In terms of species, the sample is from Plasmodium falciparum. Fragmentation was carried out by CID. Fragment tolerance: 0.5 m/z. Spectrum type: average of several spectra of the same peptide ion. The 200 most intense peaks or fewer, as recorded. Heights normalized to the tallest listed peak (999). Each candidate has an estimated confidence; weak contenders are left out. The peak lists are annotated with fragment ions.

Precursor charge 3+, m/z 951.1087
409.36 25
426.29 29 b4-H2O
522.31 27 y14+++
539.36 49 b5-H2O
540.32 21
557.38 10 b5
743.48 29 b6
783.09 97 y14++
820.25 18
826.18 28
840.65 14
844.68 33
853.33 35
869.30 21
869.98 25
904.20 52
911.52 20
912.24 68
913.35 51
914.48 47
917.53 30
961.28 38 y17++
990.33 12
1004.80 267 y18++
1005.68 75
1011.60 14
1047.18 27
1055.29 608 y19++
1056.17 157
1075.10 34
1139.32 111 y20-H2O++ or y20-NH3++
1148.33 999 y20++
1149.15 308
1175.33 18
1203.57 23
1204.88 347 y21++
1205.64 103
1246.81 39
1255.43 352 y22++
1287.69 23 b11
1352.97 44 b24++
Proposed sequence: DNLTLWTSDLQGDQTEEKSKDEGLE 0.90
Monoisotopic mass: 2850.3043 Da
Share of listed intensity explained: 70%
Cleavages seen: 8 of 24
Protein match: 14-3-3 protein I (14-3-3I, C0H4V6)
Position in protein: 238-262
Species: Plasmodium falciparum